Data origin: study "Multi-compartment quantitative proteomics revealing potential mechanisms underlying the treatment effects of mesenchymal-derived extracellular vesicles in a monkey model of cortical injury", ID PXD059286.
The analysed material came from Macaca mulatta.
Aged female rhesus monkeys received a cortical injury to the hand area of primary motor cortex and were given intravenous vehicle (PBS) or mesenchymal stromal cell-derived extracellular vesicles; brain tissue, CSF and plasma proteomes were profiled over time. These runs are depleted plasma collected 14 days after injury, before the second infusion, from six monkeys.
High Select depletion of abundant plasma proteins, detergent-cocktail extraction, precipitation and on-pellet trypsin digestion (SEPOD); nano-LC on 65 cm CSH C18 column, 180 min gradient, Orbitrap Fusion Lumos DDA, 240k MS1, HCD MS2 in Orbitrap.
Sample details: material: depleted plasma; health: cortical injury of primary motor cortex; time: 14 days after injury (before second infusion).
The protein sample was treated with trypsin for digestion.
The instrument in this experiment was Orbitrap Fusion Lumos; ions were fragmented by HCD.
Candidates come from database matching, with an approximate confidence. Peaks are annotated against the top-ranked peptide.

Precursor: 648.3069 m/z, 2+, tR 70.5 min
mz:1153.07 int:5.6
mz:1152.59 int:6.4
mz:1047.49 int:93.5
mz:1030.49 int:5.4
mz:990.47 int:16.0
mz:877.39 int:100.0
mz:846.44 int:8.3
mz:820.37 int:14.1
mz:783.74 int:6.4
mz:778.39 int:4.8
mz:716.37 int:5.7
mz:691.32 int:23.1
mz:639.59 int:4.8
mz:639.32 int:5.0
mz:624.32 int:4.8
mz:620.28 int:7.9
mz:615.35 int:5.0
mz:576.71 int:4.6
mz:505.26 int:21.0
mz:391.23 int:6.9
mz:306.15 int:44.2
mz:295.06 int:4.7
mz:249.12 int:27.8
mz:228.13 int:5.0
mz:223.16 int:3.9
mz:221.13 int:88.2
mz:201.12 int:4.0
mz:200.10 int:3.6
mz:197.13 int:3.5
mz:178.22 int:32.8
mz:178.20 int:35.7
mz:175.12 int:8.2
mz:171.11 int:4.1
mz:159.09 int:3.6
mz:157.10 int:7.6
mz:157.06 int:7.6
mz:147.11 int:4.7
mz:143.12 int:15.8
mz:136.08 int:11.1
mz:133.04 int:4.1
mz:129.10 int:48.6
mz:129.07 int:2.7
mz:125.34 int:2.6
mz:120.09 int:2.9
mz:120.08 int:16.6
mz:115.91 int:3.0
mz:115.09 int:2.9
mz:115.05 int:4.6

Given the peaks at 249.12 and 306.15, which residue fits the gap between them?
The residue matching the gap of 57.03 is glycine (G), residue mass 57.02.

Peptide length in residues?
The peptide is 12 residues long.

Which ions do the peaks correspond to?
mz,ion
877.39,y8
1047.49,y10
221.13,a2
306.15,b3
249.12,b2
691.32,y6
505.26,y4
120.08,immonium F
990.47,y9
143.12,GL-28 internal
820.37,y7
175.12,y1
620.28,y5
228.13,GLG internal
171.11,GL internal
133.04,immonium C(cam)

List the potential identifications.
TFGLGEADC(cam)GLR - confident